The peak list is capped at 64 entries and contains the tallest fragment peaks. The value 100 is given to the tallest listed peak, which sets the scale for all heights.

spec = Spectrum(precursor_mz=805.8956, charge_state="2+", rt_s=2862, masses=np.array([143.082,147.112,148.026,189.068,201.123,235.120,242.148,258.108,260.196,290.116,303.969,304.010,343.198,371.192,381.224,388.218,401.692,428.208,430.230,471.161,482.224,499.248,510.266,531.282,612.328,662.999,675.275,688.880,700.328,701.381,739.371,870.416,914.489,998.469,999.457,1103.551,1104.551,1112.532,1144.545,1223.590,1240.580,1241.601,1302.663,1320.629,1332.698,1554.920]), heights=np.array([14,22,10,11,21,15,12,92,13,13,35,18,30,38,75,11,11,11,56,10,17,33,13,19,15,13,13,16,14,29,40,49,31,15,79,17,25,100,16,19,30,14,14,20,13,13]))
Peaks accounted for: 143.082 b2; 147.112 y1; 235.120 internal PH; 242.148 internal LQ; 258.108 b3; 343.198 a4; 371.192 b4; 381.224 y3; 482.224 b5-NH3; 499.248 b5; 510.266 y4; 612.328 b6; 739.371 y6; 870.416 y7; 999.457 y8; 1112.532 y9; 1240.580 y10
Best match: AADLQLEMTQEPHK
Estimated confidence: firm, 99%
PTMs: none | Formula: C68H111N19O24S | Calculated monoisotopic mass: 1609.7770 Da | Mass error: -0.2 ppm | Share of listed intensity explained: 56% | Bonds covered: 10 of 13 | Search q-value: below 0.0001 | Source protein: Branched-chain-amino-acid aminotransferase, mitochondrial (BCAT2, Q5EA40) | Residues: 34-47 | Observed mass: 1609.777 Da

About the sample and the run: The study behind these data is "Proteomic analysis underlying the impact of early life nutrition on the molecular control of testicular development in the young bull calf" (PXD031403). Sample: Bos taurus. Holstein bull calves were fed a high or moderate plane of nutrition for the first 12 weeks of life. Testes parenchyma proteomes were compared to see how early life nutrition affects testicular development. Recorded for this sample: material: testes parenchyma. The peptides come from proteins digested with trypsin. Which instrument and fragmentation? Q Exactive and HCD.